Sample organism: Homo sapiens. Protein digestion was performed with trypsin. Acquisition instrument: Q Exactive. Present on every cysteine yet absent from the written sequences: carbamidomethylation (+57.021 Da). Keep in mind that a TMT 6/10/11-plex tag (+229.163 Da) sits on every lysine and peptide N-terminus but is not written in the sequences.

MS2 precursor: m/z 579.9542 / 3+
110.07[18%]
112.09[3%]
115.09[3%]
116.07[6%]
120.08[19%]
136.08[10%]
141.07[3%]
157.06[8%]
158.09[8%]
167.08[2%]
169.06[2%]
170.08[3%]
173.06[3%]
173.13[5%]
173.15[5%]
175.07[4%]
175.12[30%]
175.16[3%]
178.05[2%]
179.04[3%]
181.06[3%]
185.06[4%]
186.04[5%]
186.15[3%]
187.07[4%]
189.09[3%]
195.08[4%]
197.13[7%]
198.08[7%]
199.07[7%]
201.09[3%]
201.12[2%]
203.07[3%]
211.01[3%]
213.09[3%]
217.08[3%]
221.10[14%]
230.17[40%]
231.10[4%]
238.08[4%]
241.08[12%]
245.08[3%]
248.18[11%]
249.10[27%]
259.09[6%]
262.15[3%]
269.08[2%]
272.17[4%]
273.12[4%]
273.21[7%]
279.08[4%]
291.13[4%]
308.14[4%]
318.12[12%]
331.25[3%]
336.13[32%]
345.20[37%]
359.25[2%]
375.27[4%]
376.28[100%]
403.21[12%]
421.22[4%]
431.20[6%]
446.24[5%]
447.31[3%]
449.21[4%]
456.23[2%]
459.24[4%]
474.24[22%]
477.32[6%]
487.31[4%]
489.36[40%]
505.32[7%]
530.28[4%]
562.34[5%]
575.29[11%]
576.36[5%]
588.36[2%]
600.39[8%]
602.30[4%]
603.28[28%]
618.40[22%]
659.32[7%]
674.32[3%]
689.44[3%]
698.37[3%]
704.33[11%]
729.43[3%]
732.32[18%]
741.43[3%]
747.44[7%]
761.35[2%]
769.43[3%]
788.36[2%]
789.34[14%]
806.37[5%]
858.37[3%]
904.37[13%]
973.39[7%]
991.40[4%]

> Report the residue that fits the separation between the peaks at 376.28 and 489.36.
The residue mass of leucine or isoleucine (L/I) is 113.08, which matches the gap of 113.08.

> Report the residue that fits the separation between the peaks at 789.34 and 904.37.
With a residue mass of 115.03, asparagine (N) with deamidation matches the gap of 115.03.

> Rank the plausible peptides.
N(+0.98)EEEGN(+0.98)SEEIK (prob. 0.99)

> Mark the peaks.
230.17 = whole tag; 345.20 = b1; 359.25 = y1-NH3; 376.28 = y1; 446.24 = a2; 456.23 = b2-H2O; 474.24 = b2; 489.36 = y2; 575.29 = a3; 600.39 = y3-H2O; 603.28 = b3; 618.40 = y3; 704.33 = a4; 729.43 = y4-H2O; 732.32 = b4; 747.44 = y4; 761.35 = a5; 789.34 = b5; 904.37 = b6; 973.39 = b7-H2O; 991.40 = b7